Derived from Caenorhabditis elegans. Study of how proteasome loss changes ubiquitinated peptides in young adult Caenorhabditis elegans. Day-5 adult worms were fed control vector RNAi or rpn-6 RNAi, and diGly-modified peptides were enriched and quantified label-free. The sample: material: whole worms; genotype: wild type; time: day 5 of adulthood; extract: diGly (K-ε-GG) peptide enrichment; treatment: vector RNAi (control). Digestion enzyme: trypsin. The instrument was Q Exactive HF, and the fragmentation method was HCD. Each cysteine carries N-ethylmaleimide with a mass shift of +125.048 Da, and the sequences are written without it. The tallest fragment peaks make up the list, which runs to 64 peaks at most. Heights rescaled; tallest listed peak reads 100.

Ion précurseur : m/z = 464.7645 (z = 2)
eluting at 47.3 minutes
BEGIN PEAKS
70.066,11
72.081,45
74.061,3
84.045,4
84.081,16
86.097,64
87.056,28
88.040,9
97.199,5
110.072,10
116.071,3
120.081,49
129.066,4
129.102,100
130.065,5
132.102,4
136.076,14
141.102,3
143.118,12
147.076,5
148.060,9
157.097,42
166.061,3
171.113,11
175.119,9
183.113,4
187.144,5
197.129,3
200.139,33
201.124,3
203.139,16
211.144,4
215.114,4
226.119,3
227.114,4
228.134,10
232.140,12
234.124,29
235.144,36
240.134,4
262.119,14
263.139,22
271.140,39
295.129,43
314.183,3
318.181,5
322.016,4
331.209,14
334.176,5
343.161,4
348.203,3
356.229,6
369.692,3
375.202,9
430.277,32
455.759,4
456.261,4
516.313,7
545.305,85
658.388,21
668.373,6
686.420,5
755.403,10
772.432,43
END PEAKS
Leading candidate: GVNIDVVGR
Assignment confidence: 99%
PTMs: none
Error: +0.7 ppm
Share of listed intensity explained: 60%
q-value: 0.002
Protein: Uterine Lumin Expressed/locailized (ule-5, Q9XWT3)
Neutral mass: 927.514 Da
Specificity: one end was not made by the enzyme
Residues whose order the peaks leave open: G1-V2
Fragment matches: 72.081 immonium V, 86.097 immonium L/I, 87.056 immonium N, 88.040 immonium D, 129.102 a2, 157.097 b2, 175.119 y1, 200.139 int. NI-CO, 215.114 y2-NH3, 228.134 int. NI, 232.140 y2, 271.140 b3, 314.183 y3-NH3, 331.209 y3, 343.161 int. NID, 430.277 y4, 455.759 prec-H2O^2, 456.261 prec-H2O^2 M+1, 545.305 y5, 658.388 y6, 755.403 y7-NH3, 772.432 y7